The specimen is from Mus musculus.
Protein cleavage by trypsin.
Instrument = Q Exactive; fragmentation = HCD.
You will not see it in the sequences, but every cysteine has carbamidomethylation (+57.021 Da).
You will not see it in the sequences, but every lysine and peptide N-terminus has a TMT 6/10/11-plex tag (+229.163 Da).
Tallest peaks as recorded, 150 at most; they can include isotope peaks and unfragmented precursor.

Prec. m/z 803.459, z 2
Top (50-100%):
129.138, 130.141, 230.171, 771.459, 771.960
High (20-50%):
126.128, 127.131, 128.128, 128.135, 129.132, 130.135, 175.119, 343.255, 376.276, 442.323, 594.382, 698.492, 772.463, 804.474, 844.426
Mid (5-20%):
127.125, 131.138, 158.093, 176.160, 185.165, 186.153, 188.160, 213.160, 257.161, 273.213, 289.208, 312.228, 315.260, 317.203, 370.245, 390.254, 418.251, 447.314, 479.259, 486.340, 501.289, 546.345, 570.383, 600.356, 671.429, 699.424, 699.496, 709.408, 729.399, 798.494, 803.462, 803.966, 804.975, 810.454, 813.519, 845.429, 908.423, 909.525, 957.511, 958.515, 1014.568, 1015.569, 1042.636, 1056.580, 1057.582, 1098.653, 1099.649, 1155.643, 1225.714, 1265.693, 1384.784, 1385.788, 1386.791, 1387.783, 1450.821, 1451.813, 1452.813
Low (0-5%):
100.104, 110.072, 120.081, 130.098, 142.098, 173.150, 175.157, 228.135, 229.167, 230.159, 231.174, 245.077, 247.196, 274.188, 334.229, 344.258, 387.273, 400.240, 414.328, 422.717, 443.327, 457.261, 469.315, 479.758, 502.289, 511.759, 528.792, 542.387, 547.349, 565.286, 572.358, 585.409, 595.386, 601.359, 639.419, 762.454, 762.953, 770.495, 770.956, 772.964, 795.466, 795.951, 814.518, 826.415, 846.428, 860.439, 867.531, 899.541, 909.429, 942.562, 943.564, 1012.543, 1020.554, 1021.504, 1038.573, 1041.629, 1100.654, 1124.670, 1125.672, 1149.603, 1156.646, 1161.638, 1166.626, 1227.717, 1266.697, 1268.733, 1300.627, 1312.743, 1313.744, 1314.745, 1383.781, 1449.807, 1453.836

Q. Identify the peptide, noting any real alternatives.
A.
1. STM[Oxidation]VEDLVVLVR (high, 99%)

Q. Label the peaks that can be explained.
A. 126.128 (reporter ion), 127.125 (reporter ion), 127.131 (reporter ion), 128.128 (reporter ion), 128.135 (reporter ion), 129.132 (reporter ion), 129.138 (reporter ion), 130.135 (reporter ion), 130.141 (reporter ion), 131.138 (reporter ion), 158.093 (y1-NH3), 175.119 (y1), 230.171 (cleaved tag), 231.174 (cleaved tag isotope), 257.161 (y2-NH3), 274.188 (y2), 289.208 (a1), 317.203 (b1), 370.245 (y3-NH3), 387.273 (y3), 390.254 (a2), 400.240 (b2-H2O), 418.251 (b2), 469.315 (y4-NH3), 486.340 (y4), 501.289 (b3-CH4SO), 502.289 (b3-CH4SO isotope), 565.286 (b3), 585.409 (y5), 600.356 (b4-CH4SO), 601.359 (b4-CH4SO isotope), 698.492 (y6), 699.496 (y6 isotope), 729.399 (b5-CH4SO), 771.459 (precursor-CH4SO++), 771.960 (precursor-CH4SO++ isotope), 772.463 (precursor-CH4SO++ 2nd isotope), 772.964 (precursor-CH4SO++ 3rd isotope), 803.462 (precursor++), 803.966 (precursor++ isotope), 813.519 (y7), 814.518 (y7 isotope), 844.426 (b6-CH4SO), 845.429 (b6-CH4SO isotope), 846.428 (b6-CH4SO 2nd isotope), 908.423 (b6), 909.429 (b6 isotope), 942.562 (y8), 943.564 (y8 isotope), 957.511 (b7-CH4SO), 958.515 (b7-CH4SO isotope), 1021.504 (b7), 1041.629 (y9), 1056.580 (b8-CH4SO), 1057.582 (b8-CH4SO isotope), 1124.670 (y10-CH4SO), 1125.672 (y10-CH4SO isotope), 1155.643 (b9-CH4SO), 1156.646 (b9-CH4SO isotope), 1225.714 (y11-CH4SO), 1268.733 (b10-CH4SO)

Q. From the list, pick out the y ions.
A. y1, y2, y3, y4, y5, y6, y7, y8 and y9.

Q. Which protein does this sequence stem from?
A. Complement component C8 beta chain (C8b, Q8BH35), residues 416 to 427.